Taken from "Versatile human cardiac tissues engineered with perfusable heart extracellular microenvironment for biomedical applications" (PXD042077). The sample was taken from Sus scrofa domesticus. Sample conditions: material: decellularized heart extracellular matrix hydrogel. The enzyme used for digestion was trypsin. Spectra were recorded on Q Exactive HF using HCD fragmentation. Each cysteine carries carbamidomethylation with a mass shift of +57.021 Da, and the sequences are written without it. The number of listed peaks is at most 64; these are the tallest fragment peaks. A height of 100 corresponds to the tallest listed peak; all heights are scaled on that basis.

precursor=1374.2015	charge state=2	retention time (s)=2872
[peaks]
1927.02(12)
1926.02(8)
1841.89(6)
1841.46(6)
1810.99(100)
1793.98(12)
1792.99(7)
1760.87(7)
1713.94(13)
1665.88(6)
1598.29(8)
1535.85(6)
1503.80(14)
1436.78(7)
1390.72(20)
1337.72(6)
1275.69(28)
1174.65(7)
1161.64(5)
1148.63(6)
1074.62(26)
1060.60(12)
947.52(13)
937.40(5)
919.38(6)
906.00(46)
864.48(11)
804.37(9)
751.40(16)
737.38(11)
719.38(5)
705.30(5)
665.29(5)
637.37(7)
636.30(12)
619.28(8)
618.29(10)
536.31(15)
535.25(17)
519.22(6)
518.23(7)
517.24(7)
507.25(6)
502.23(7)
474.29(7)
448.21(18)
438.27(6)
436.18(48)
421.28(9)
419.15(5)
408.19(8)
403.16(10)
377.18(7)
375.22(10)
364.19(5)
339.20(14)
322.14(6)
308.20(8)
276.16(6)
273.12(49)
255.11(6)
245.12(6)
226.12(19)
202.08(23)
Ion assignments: {"b2": 202.08, "a3": 245.12, "b3-H2O": 255.11, "b3": 273.12, "y2": 276.16, "int. PPI": 308.20, "int. SAY": 322.14, "int. YVT": 364.19, "y3": 375.22, "int. NYV": 377.18, "a4": 408.19, "b4-NH3": 419.15, "int. PPII": 421.28, "b4": 436.18, "int. PIIN": 438.27, "y4": 474.29, "int. VTWD": 502.23, "a5": 507.25, "b5-H2O": 517.24, "b5-NH3": 518.23, "b5": 535.25, "b6-H2O": 618.29, "b6-NH3": 619.28, "b6": 636.30, "y6": 751.40, "b7-H2O": 804.37, "y7": 864.48, "y17²⁺": 906.00, "b8": 937.40, "y9": 1074.62, "y10": 1161.64, "y12": 1275.69, "y13": 1390.72, "y14": 1503.80, "y16": 1713.94, "y17-H2O": 1792.99, "y17-NH3": 1793.98, "y17": 1810.99, "y18": 1926.02, "y18 isotope": 1927.02}
Top candidate: NSAYVTWDPPIIDGGSPIINYVVEK, high, 99%
Chemical formula: C127H191N29O39
Calculated monoisotopic mass: 2746.3854 Da
Share of listed intensity explained: 75%
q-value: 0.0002